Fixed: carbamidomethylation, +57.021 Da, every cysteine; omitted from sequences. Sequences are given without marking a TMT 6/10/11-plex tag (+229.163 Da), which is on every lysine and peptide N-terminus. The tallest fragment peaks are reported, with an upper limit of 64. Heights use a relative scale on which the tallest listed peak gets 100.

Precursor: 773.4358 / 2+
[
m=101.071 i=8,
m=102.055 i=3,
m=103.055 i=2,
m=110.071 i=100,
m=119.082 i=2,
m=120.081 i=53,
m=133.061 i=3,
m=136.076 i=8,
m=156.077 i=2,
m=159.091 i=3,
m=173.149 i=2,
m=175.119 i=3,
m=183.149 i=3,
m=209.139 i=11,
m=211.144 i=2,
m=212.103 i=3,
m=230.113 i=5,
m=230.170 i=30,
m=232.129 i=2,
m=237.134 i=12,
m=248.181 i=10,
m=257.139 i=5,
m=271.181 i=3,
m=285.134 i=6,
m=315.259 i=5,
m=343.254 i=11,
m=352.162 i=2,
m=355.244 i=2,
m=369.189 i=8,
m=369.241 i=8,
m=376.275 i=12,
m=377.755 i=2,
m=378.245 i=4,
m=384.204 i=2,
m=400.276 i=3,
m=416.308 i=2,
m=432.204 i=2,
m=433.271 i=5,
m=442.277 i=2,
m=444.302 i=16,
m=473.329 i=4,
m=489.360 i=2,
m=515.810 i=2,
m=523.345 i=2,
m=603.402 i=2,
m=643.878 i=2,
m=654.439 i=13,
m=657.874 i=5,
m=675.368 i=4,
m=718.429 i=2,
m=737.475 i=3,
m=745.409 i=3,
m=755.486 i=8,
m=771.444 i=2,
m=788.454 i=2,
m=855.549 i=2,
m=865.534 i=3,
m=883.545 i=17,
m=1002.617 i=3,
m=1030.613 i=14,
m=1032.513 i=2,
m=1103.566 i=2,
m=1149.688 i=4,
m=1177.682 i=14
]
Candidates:
#1 LTPLTQFFHVN | 99%
Modifications: only the fixed ones
Chemical formula: C71[13C]4H113N16[15N]O18
Monoisotopic mass: 1544.8554 Da
Explained intensity: 78%
Cleavages seen: 9 of 10
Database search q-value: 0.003
Measured neutral mass: 1544.857 Da
Cleavage: one end was not made by the enzyme
Matched peaks: 101.071 -> imm Q | 110.071 -> imm H | 120.081 -> imm F | 133.061 -> y1 | 183.149 -> internal-PL-CO | 209.139 -> internal-HV-CO | 211.144 -> internal-PL | 212.103 -> internal-TQ-H2O | 230.113 -> internal-TQ | 230.170 -> tag ion | 232.129 -> y2 | 237.134 -> internal-HV | 257.139 -> internal-FH-CO | 285.134 -> internal-FH | 315.259 -> a1 | 343.254 -> b1 | 352.162 -> y3-NH3 | 369.189 -> y3 | 384.204 -> internal-FHV | 416.308 -> a2 | 432.204 -> internal-FFH | 444.302 -> b2 | 523.345 -> b3-H2O | 654.439 -> b4 | 657.874 -> b9 2+ | 737.475 -> b5-H2O | 755.486 -> b5 | 855.549 -> a6 | 865.534 -> b6-H2O | 883.545 -> b6 | 1002.617 -> a7 | 1030.613 -> b7 | 1149.688 -> a8 | 1177.682 -> b8

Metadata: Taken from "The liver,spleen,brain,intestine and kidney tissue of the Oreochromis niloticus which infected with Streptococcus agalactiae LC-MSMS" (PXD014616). The sample was obtained from Oreochromis niloticus niloticus. Experimental condition: fraction: 10. Cleavage enzyme: trypsin. Acquired on Q Exactive with HCD.